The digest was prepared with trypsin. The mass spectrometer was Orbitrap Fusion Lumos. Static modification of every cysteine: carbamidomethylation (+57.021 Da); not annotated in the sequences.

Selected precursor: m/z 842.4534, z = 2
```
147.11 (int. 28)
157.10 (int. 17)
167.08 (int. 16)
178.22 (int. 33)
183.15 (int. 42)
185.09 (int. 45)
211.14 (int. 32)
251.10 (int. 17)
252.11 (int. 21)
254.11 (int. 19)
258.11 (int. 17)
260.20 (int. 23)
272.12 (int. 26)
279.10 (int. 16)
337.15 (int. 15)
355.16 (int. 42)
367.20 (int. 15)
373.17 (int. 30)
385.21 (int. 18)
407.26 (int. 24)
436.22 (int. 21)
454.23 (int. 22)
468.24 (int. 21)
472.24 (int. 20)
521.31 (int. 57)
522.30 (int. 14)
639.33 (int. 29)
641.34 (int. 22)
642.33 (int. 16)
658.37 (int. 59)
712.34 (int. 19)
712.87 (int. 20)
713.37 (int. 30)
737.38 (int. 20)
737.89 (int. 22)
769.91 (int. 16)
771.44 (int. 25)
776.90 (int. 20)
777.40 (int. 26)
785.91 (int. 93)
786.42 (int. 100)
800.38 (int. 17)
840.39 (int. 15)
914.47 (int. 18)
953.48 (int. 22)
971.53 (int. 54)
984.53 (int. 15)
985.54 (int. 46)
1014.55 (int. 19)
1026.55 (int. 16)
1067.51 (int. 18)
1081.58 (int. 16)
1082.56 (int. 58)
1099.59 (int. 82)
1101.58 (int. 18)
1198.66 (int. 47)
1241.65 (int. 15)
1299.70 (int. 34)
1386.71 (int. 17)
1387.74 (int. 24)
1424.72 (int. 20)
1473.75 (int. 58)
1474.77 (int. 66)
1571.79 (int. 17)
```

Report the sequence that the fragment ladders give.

The precursor ion at m/z 842.4534 carries charge 2+, so its neutral mass is 1682.892 Da.

y series, C-terminal residue first, counted from water plus a proton (19.018):
y1 147.11: +128.09 = K
y2 260.20: +113.09 = L/I
y3 407.26: +147.06 = F
y4 521.31: +114.05 = N
y5 658.37: +137.06 = H
y6 771.44: +113.07 = L/I
y8 971.53: +200.09 = perhaps A + E (order unknown)
y9 1099.59: +128.06 = Q
y10 1198.66: +99.07 = V
y11 1299.70: +101.04 = T
y13 1473.75: +174.05 = possibly S + S
From the last y ion to the intact peptide (MH+): 210.15 = perhaps L/I + P (order unknown)

With a proton (1.007) as the starting point, the b ladder from the N-terminus reads:
b2 211.14: +210.13 = perhaps L/I + P (order unknown)
b4 385.21: +174.07 = possibly S + S
b ion 713.37: +328.16 = residues left unassigned

Partial sequence: (210.13 Da)(174.07 Da)TVQ(200.09 Da)LHNFLK. Read L as L or I.

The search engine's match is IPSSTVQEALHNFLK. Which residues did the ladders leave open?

- IP: calculated 210.137, observed 210.13
- SS: calculated 174.064, observed 174.07
- EA: calculated 200.080, observed 200.09
Calculated mass 1682.899 Da; observed 1682.892 Da.

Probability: 0.99
Fragment ions:
- y1, 147.11
- PS-CO internal, 157.10
- PS-H2O internal, 167.08
- a2, 183.15
- PS internal, 185.09
- b2, 211.14
- HN internal, 252.11
- PSS-H2O internal, 254.11
- QE internal, 258.11
- y2, 260.20
- PSS internal, 272.12
- b4-H2O, 367.20
- PSST internal, 373.17
- b4, 385.21
- y3, 407.26
- b5-H2O, 468.24
- PSSTV internal, 472.24
- y4, 521.31
- b12++, 639.33
- y5-NH3, 641.34
- y5, 658.37
- b13++, 712.87
- b7, 713.37
- y13++, 737.38
- y13++ isotope, 737.89
- y6, 771.44
- y14-H2O++, 776.90
- y14-NH3++, 777.40
- y14++, 785.91
- y14++ isotope, 786.42
- y8, 971.53
- b10, 1026.55
- y9-H2O, 1081.58
- y9-NH3, 1082.56
- y9, 1099.59
- y10, 1198.66
- y11, 1299.70
- y12, 1386.71
- b13, 1424.72
- y13, 1473.75
- y13 isotope, 1474.77